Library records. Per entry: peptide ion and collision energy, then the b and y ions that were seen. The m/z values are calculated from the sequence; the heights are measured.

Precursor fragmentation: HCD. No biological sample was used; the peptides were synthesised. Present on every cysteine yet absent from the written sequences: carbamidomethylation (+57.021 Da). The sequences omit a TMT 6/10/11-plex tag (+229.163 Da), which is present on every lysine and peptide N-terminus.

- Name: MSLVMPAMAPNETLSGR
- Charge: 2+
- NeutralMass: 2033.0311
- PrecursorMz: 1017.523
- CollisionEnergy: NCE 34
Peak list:
175.119;5 <y1>
232.140;3 <y2>
319.172;3 <y3>
361.211;27 <b1>
432.257;4 <y4>
448.243;33 <b2>
561.327;61 <b3>
622.309;2 <y12++>
660.395;100 <b4>
662.347;2 <y6>
791.436;75 <b5>
873.442;19 <y8>
888.488;2 <b6>
944.480;12 <y9>
959.526;9 <b7>
1075.520;5 <y10>
1090.566;10 <b8>
1146.557;5 <y11>
1161.603;14 <b9>
1243.610;85 <y12>
1374.650;37 <y13>
1473.719;15 <y14>
1501.741;1 <b12>
1586.803;4 <y15>
1673.835;7 <y16>

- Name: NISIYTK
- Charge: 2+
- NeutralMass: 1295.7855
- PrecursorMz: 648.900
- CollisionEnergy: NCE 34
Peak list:
344.213;100 <b1>
376.276;48 <y1>
457.297;83 <b2>
477.323;49 <y2>
544.329;58 <b3>
657.413;57 <b4>
753.471;32 <y4>
820.477;34 <b5>
840.503;90 <y5>
921.524;16 <b6>
953.587;32 <y6>

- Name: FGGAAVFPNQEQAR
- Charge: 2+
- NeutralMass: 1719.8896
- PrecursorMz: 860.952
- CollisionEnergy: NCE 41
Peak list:
175.119;50 <y1>
246.156;10 <y2>
374.215;26 <y3>
377.239;24 <b1>
434.260;16 <b2>
491.282;29 <b3>
503.257;11 <y4>
562.319;59 <b4>
631.316;7 <y5>
633.356;100 <b5>
732.424;63 <b6>
745.359;4 <y6>
842.411;24 <y7>
879.493;24 <b7>
989.480;11 <y8>
1088.548;5 <y9>
1090.588;2 <b9>
1159.585;6 <y10>
1218.647;1 <b10>
1230.623;3 <y11>
1287.644;3 <y12>
1344.666;12 <y13>

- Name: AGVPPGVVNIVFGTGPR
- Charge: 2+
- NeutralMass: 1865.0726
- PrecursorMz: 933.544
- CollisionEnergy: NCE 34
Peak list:
301.207;8 <b1>
329.193;1 <y3>
358.229;33 <b2>
457.297;100 <b3>
487.262;2 <y5>
554.350;3 <b4>
634.331;2 <y6>
656.872;5 <y13++>
705.399;44 <y14++>
708.424;1 <b6>
733.399;3 <y7>
807.493;2 <b7>
846.483;2 <y8>
906.561;1 <b8>
960.526;3 <y9>
1020.604;1 <b9>
1059.595;4 <y10>
1215.684;3 <y12>
1232.756;1 <b11>
1312.737;8 <y13>
1409.790;47 <y14>
1565.880;3 <y16>